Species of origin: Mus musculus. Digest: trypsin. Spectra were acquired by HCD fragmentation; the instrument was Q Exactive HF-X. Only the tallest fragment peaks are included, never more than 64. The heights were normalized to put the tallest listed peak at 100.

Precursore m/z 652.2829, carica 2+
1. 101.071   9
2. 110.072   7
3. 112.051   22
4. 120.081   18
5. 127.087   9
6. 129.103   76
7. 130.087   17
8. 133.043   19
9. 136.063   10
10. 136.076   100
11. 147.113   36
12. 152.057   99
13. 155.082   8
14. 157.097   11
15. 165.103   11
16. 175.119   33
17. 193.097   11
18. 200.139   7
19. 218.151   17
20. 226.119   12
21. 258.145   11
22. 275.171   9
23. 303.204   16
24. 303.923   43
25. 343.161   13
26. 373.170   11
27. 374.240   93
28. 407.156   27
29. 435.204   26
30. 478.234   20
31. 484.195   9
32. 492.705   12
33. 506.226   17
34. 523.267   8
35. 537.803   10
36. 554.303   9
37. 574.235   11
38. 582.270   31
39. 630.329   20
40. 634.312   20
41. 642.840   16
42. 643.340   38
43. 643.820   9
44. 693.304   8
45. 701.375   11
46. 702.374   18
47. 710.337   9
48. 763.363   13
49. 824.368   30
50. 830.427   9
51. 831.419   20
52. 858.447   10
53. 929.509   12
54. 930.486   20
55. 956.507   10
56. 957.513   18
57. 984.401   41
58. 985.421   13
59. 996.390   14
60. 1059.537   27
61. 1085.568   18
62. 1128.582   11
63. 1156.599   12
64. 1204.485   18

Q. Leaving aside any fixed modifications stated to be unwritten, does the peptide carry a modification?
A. Yes. Modification(s): carbamidomethylation on C4 and carbamidomethylation on C8.

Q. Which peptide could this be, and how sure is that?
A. VGYC(cam)NQFC(cam)QK (very strong)

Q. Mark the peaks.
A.
147.113 → y1
275.171 → y2
435.204 → y3
582.270 → y4
824.368 → y6
984.401 → y7
492.705 → y7++
574.235 → y8++
1204.485 → y9
157.097 → b2
130.087 → y1-NH3
258.145 → y2-NH3
693.304 → y5-NH3
484.195 → y7-NH3++
129.103 → a2
101.071 → Q immonium
120.081 → F immonium
133.043 → C(cam) immonium
136.076 → Y immonium

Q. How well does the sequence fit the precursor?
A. From the calculated m/z, 652.2815, an error of +2.1 ppm follows.

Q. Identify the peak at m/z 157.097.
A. The peak at m/z 157.097 belongs to b2, i.e. the first 2 residues (VG), charge 1+.